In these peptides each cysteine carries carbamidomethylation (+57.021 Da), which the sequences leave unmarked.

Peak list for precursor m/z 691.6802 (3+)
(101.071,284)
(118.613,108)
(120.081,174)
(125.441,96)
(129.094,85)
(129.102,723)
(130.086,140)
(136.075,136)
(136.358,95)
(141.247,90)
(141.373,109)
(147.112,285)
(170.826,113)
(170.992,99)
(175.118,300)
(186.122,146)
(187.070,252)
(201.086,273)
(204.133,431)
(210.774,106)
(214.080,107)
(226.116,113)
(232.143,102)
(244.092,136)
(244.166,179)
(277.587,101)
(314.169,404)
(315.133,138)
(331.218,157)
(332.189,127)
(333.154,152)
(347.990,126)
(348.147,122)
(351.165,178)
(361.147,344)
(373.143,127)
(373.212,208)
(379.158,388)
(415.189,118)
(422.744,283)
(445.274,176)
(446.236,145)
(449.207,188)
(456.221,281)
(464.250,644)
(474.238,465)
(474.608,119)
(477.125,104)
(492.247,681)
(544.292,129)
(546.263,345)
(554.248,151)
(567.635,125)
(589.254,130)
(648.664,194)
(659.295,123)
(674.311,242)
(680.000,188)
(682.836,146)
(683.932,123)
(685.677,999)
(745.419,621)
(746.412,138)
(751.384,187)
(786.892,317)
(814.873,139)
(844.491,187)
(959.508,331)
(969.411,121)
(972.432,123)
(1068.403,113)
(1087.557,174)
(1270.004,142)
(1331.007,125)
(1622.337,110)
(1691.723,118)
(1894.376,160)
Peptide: EGADKATNQAQDVGKDLQGK
ID confidence: near certain, 99%
Modifications: none; Molecular formula: C84H141N27O34; Calculated mass: 2072.0134 Da; Mass error: +2.6 ppm; Bond coverage: 13 of 19; Species: Marchantia polymorpha; Precursor neutral mass: 2072.019 Da; Residues the ladder does not order: A3-D4, T7-A10, G14-D16
Interpreted peaks: imm(Q) at 101.071, y1-H2O at 129.102, y1-NH3 at 130.086, y1 at 147.112, y2-H2O at 186.122, b2 at 187.070, y2 at 204.133, internal-GAD at 244.092, y3 at 332.189, b4 at 373.143, y7 2+ at 373.212, internal-ATNQ at 415.189, y8 2+ at 422.744, y4 at 445.274, b9-H2O 2+ at 449.207, y10 2+ at 544.292, b6-H2O at 554.248, y19 3+ at 648.664, precursor-H2O 3+ at 685.677, y7 at 745.419, y14 2+ at 751.384, y15 2+ at 786.892, b16 2+ at 814.873, y8 at 844.491, y9 at 959.508, b10-NH3 at 969.411, y10 at 1087.557

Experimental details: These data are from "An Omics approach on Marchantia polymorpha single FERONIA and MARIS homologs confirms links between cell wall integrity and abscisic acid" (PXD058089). Sample source (organism): Marchantia polymorpha. The sample: run type: fraction series; material: thallus with rhizoids; pooled conditions: Tak-1, Tak-2, Mpfer-1, Mpmri-1; extract: strong cation exchange fractionation; fraction: SCX fraction 5. Proteins were proteolysed with trypsin. Fragmentation by HCD; spectra measured on Q Exactive Plus.